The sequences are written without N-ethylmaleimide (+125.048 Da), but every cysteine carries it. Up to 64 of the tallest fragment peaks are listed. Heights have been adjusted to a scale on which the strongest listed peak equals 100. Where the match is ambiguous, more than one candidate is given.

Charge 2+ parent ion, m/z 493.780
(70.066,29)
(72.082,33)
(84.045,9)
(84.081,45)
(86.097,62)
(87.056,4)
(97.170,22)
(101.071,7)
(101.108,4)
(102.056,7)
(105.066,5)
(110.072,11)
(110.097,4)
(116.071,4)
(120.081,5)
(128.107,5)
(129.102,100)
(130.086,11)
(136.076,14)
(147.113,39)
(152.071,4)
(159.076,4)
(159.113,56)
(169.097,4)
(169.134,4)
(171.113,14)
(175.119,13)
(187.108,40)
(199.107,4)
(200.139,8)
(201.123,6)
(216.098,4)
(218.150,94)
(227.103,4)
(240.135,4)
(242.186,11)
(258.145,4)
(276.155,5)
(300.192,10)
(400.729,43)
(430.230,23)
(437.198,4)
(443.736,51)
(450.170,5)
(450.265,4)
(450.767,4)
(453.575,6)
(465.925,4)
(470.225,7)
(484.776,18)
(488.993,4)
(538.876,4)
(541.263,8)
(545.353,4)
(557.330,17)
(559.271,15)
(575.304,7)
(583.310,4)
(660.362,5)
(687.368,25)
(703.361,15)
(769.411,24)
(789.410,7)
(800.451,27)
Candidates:
1) SVIKEPDAK, 0.99
Mods: none
Formula: C43H75N11O15
Calculated mass: 985.5444 Da
Explained intensity: 76%
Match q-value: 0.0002
Neutral mass: 985.545 Da
Matched peaks:
  70.07 imm(P)
  72.08 imm(V)
  84.05 imm(E-H2O)
  84.08 imm(K-NH3)
  86.10 imm(L/I)
  101.11 imm(K)
  102.06 imm(E)
  129.10 y1-H2O
  130.09 y1-NH3
  147.11 y1
  159.11 a2
  169.10 b2-H2O
  187.11 b2
  199.11 int EP-CO
  200.14 y2-H2O
  201.12 y2-NH3
  218.15 y2
  227.10 int EP
  240.14 int KE-H2O
  242.19 int IK
  258.15 int KE
  300.19 b3
  400.73 y7^2+
  430.23 y4
  450.27 y8^2+
  450.77 y8^2+ iso1
  470.23 int KEPD
  484.78 precursor-H2O^2+
  541.26 y5-H2O
  557.33 b5
  559.27 y5
  687.37 y6
  769.41 b7
  800.45 y7

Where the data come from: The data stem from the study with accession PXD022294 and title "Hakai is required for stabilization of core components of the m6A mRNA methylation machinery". Organism: Drosophila melanogaster. Sample conditions: strain: S2R+; material: cells; genotype: control knockdown (lacZ dsRNA). Digested with trypsin. Spectra were recorded on Q Exactive Plus using HCD fragmentation.